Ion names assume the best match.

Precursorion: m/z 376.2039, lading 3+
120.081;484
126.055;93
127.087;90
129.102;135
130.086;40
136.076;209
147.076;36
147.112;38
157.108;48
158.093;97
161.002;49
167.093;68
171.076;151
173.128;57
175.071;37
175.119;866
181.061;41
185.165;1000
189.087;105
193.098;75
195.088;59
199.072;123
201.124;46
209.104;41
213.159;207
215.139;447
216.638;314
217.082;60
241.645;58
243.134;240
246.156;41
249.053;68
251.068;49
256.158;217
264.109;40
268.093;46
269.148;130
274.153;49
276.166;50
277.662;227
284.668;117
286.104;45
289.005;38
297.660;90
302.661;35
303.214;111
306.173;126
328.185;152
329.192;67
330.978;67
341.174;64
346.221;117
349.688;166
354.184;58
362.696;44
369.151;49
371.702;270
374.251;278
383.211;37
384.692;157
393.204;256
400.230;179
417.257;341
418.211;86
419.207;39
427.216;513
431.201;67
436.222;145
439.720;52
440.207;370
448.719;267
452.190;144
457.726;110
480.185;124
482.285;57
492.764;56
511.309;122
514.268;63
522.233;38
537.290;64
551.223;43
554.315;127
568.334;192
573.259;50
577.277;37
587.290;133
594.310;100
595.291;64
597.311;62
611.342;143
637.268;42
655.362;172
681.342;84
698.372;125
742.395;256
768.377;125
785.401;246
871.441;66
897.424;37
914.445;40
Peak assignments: 175.119 is y1 +R; 346.221 is y2 +K[Carbamyl]; 417.257 is y3 +A; 554.315 is y4 +H; 277.662 is y4++; 611.342 is y5 +G; 306.173 is y5++; 698.372 is y6 +S; 349.688 is y6++; 785.401 is y7 +S; 393.204 is y7++; 914.445 is y8 +E; 457.726 is y8++; 514.268 is y9++ +L; 213.159 is b2 +VL; 157.108 is y1-H2O; 158.093 is y1-NH3; 329.192 is y2-NH3; 400.230 is y3-NH3; 537.290 is y4-NH3; 269.148 is y4-NH3++; 594.310 is y5-NH3; 297.660 is y5-NH3++; 681.342 is y6-NH3; 341.174 is y6-NH3++; 768.377 is y7-NH3; 384.692 is y7-NH3++; 897.424 is y8-NH3; 448.719 is y8-H2O++; 185.165 is a2; 147.076 is int SS-CO; 167.093 is int GH-CO; 175.071 is int SS; 189.087 is int ES-CO; 195.088 is int GH; 199.072 is int ES-H2O; 209.104 is int HA; 215.139 is int LE-CO; 217.082 is int ES; 243.134 is int LE; 369.151 is int SSGH
Leading candidate: VLESSGHAK[Carbamyl]R
Posterior probability: 90%
Formula: C46H79N17O16
Precursor mass error: +0.7 ppm
From protein: Glycine--tRNA ligase (PTSG_06128, F2UC11)
Taxon: Salpingoeca rosetta
Residues the ladder does not order: none

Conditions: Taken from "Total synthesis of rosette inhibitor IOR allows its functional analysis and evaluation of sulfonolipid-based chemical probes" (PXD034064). The digest was prepared with trypsin.